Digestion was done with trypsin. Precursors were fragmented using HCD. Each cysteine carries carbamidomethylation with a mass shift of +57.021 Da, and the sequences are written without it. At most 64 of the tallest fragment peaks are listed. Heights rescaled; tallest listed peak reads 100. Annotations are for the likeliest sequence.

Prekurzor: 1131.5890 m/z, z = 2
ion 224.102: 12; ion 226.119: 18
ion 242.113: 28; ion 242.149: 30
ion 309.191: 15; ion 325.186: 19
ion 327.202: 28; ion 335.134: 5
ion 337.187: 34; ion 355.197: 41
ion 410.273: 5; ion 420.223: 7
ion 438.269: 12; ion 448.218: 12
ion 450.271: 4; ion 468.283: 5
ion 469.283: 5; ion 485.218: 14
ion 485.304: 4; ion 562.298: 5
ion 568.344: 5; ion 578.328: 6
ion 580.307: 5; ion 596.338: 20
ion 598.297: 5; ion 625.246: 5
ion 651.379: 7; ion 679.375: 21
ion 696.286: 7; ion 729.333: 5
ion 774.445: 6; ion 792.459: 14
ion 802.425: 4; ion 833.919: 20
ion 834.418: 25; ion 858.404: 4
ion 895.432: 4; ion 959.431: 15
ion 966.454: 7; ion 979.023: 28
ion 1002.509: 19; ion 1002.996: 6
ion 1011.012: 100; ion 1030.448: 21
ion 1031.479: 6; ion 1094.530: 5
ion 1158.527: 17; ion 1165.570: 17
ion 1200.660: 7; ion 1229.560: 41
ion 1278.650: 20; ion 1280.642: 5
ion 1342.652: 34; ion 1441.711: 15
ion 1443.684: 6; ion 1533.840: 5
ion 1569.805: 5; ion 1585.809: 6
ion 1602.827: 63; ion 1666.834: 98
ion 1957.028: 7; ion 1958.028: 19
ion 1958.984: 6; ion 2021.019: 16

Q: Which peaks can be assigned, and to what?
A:
int. PGS-H2O 224.10
int. QP 226.12
int. PGS 242.11
b(2) 242.15
int. PQV 325.19
int. PGSL 355.20
int. LPQV 438.27
y(3) 485.22
a(6) 568.34
b(6)-H2O 578.33
int. PGSLPQ 580.31
b(6) 596.34
y(4) 598.30
y(5) 729.33
y(14)++ 833.92
y(14)++ isotope 834.42
y(7)-CH4SO 895.43
y(7) 959.43
y(18)-NH3++ 1002.51
y(18)++ 1011.01
y(9)-CH4SO 1094.53
y(9) 1158.53
y(10)-CH4SO 1165.57
y(10) 1229.56
y(11)-CH4SO 1278.65
y(11) 1342.65
y(12) 1441.71
b(15) 1533.84
y(14)-CH4SO 1602.83
y(14) 1666.83
y(18)-CH4SO 1957.03
y(18) 2021.02

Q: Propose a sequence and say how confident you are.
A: LQPGSLPQVLAQATEMLYM(+15.99)R (0.99)